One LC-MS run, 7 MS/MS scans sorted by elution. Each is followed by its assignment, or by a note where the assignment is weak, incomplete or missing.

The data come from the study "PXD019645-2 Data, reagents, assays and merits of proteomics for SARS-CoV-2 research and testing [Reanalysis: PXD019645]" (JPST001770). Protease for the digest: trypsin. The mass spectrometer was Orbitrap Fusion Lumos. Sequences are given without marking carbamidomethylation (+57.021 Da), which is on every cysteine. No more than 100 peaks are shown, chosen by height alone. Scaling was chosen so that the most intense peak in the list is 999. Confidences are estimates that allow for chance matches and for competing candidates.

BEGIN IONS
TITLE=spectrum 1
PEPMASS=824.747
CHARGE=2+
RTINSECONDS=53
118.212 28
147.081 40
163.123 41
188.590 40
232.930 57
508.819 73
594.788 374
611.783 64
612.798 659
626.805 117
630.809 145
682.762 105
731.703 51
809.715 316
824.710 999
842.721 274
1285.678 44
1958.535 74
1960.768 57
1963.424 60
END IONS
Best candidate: unknown
Observed mass: 1647.479 Da

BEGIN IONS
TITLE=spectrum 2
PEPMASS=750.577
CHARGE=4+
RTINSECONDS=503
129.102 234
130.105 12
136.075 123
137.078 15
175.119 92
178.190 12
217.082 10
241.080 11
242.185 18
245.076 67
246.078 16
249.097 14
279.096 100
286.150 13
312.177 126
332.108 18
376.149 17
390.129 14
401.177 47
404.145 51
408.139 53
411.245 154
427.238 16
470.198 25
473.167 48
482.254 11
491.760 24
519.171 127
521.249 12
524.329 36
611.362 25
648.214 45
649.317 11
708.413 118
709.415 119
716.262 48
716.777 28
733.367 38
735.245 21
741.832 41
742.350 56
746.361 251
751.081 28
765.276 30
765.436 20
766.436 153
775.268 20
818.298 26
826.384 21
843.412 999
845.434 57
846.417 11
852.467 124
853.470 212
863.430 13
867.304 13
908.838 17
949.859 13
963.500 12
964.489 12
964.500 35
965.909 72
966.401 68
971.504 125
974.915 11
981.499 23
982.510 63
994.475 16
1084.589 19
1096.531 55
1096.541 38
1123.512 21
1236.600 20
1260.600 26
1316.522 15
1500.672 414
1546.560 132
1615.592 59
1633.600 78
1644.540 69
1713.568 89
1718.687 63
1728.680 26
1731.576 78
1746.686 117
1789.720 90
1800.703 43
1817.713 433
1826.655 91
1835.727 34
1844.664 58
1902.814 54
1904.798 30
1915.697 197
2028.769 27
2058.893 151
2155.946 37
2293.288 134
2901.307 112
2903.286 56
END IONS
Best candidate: unassigned
Observed mass: 2998.279 Da

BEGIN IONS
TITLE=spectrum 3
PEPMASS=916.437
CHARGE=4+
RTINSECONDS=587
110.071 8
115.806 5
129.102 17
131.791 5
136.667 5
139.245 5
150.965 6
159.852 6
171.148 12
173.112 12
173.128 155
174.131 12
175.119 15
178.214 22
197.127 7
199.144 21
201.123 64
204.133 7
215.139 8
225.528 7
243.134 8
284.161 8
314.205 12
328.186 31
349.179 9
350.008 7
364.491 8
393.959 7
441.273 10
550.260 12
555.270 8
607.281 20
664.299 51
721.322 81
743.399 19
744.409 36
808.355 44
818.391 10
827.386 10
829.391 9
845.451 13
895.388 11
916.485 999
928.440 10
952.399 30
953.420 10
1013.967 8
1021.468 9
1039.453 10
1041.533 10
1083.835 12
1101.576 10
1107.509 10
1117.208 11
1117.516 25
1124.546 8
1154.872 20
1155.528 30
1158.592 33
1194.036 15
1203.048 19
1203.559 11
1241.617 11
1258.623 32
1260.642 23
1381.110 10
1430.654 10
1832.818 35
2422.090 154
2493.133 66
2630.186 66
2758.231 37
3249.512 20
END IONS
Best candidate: unknown
Observed mass: 3661.719 Da

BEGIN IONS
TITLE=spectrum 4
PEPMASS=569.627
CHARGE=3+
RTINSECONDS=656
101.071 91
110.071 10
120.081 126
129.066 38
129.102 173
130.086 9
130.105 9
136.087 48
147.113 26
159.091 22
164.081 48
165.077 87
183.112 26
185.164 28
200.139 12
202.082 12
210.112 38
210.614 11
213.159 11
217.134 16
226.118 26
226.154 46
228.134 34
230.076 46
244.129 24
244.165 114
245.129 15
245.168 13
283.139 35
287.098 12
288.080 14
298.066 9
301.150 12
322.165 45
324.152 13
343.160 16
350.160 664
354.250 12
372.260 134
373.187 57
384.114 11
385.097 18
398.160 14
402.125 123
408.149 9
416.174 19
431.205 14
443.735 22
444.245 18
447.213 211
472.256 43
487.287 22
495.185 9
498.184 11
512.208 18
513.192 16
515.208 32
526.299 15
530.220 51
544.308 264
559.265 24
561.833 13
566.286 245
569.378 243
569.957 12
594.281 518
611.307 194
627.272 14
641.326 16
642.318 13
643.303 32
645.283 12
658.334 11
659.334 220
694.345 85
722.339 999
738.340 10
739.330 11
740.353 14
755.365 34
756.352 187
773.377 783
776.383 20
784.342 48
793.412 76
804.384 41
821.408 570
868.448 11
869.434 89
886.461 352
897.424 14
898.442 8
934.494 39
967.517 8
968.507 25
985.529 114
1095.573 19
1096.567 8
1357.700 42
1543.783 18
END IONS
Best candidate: no reliable match
Observed mass: 1705.859 Da

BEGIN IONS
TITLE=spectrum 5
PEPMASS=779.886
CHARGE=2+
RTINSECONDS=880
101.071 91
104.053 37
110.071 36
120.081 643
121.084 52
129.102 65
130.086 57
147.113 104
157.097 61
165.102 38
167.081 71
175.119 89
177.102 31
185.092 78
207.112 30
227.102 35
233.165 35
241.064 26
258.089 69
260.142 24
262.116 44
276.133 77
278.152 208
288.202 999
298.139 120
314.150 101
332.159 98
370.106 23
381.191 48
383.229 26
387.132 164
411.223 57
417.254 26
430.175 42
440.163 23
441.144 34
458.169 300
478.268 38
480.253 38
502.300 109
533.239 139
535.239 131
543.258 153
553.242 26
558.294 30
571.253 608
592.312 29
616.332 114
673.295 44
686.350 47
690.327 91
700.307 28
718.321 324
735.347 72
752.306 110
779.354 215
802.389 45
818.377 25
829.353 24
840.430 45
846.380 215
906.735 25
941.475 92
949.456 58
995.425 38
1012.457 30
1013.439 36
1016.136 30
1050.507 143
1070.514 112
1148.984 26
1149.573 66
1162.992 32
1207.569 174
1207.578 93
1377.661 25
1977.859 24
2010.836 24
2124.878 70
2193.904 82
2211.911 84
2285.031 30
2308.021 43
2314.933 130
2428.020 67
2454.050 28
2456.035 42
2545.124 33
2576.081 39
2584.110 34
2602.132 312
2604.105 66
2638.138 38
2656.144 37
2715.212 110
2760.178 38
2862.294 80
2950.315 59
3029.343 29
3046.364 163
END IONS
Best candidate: no peptide assigned
Observed mass: 1557.757 Da

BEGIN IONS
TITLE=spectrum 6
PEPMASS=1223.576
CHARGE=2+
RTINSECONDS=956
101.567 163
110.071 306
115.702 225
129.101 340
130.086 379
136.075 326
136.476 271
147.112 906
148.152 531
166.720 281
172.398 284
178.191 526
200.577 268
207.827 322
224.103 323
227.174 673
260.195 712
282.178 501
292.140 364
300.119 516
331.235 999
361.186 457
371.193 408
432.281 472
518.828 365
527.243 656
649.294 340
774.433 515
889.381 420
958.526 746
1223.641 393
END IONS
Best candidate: none found
Observed mass: 2445.137 Da

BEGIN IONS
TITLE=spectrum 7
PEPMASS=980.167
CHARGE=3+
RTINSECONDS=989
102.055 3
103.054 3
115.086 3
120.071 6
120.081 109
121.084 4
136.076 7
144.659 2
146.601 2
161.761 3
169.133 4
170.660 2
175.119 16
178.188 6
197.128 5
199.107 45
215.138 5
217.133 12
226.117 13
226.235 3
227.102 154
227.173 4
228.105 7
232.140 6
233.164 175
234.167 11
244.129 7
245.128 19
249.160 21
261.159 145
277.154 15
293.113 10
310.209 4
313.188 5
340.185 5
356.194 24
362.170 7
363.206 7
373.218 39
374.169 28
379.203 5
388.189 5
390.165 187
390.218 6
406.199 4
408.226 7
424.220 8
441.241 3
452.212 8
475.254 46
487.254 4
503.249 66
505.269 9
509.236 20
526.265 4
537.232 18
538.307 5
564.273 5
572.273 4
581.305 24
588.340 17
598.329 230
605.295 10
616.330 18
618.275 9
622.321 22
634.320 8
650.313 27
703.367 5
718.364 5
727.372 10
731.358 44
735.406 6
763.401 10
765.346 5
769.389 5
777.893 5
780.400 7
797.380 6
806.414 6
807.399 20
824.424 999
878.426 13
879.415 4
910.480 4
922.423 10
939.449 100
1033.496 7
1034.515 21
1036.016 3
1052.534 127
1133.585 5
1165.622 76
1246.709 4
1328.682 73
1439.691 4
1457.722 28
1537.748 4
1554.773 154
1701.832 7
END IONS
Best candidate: no reliable match
Observed mass: 2937.479 Da